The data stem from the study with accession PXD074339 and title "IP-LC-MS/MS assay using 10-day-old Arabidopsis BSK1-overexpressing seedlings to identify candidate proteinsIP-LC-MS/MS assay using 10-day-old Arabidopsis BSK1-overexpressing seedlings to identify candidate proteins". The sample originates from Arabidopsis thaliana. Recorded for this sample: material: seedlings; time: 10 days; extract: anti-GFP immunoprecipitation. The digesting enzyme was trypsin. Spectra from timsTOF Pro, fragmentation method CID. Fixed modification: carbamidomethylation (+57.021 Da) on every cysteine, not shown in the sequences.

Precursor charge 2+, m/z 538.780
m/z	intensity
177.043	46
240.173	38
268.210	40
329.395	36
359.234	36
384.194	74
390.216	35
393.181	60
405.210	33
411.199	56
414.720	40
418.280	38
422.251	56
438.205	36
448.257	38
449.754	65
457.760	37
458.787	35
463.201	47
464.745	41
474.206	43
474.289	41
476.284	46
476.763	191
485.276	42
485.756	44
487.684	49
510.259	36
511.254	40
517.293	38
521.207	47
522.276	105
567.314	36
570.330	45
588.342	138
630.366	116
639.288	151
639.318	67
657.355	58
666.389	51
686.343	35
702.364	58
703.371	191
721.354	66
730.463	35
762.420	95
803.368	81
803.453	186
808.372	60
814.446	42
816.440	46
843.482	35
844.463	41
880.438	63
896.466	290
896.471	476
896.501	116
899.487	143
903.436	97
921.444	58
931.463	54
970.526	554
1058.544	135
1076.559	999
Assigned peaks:
ion	m/z
y4	567.314
y5	666.389
y6	803.453
b4	510.259
b5	639.288
y7-NH3	899.487
y7-H2O 2+	449.754
b3-H2O	393.181
precursor	1076.559
Candidates, best first: {"CLHVEYKK": 0.90}
Explained intensity: 28% | Bond coverage: 4 of 7